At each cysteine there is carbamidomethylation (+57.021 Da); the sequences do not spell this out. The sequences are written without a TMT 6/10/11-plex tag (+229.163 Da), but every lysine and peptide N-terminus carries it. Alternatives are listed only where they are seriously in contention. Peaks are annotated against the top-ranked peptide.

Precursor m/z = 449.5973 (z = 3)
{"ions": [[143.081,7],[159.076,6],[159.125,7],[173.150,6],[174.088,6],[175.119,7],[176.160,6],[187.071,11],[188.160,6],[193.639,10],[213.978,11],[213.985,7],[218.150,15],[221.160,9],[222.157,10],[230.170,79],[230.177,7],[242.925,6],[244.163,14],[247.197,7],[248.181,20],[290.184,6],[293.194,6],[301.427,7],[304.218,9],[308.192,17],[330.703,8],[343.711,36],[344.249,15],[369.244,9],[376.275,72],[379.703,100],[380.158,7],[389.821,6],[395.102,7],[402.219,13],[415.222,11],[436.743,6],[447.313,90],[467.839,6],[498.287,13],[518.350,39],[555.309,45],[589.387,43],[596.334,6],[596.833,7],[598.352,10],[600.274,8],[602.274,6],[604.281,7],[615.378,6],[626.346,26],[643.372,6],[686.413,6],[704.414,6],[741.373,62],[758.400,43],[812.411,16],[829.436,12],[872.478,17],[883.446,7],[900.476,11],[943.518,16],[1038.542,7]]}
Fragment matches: 376.275 -> y1 +K, 447.313 -> y2 +A, 518.350 -> y3 +A, 589.387 -> y4 +A, 704.414 -> y5 +D, 193.639 -> b1 2+ +R, 643.372 -> b4 +EGA, 758.400 -> b5 +D, 379.703 -> b5 2+, 829.436 -> b6 +A, 415.222 -> b6 2+, 900.476 -> b7 +A, 498.287 -> b2-NH3, 555.309 -> b3-NH3, 626.346 -> b4-NH3, 741.373 -> b5-NH3, 812.411 -> b6-NH3, 883.446 -> b7-NH3, 615.378 -> a4, 872.478 -> a7, 143.081 -> int AA, 159.076 -> int EG-CO, 187.071 -> int EG, 230.170 -> whole tag
Peptide call: REGADAAAK [confident, 99%]
Calculated monoisotopic mass: 1345.7720 Da | Precursor error: -1.4 ppm | Matched intensity: 67% | Bonds covered: 6 of 8 | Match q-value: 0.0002 | Source protein: Dynactin subunit 1 (Dctn1, O08788) | Location: 119-127 | Neutral mass: 1345.770 Da

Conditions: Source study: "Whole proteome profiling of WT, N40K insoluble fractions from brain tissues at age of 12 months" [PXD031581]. Taxonomy: Mus musculus. Conditions of this sample: run type: fraction series; material: hippocampus; time: 12 months of age; extract: RIPA-insoluble fraction (8 M urea, 2% SDS); tmt mix: wild type and N40K transgenic; fraction: 28. Protease: trypsin. Instrument: Q Exactive HF; fragmentation: HCD.